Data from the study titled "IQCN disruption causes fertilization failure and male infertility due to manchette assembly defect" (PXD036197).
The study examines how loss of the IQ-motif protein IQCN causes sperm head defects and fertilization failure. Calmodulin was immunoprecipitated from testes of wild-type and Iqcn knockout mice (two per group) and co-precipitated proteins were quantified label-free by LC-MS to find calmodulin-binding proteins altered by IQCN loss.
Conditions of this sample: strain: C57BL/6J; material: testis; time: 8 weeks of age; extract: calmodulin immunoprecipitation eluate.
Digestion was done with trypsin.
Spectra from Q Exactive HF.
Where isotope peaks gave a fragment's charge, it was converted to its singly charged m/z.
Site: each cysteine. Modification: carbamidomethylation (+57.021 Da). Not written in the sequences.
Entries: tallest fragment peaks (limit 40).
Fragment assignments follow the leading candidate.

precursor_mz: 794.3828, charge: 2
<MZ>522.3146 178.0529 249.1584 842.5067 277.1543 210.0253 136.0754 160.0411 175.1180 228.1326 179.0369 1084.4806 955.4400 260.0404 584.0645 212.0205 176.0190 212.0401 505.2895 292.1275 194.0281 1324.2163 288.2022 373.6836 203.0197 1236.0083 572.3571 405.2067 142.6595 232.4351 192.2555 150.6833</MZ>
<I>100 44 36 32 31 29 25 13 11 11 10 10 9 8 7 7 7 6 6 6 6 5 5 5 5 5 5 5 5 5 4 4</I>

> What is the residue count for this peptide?
It contains 13 residues.

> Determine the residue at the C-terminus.
Arginine, i.e. R.

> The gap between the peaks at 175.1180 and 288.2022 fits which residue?
A residue mass of 113.0841, that of leucine or isoleucine (L/I), matches the observed gap of 113.0842.

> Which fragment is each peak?
175.1180 y1 +R
288.2022 y2 +L
522.3146 y4 +PH
955.4400 y8
1084.4806 y9 +E
277.1543 b2 +YL
505.2895 y4-NH3
249.1584 a2
228.1326 internal VQ
136.0754 Y immonium

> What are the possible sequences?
{"YLVQECSADPHLR": "confident, 99%"}

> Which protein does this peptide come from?
Espin (Espn, Q9ET47), residues 190 to 202.

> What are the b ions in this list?
b2.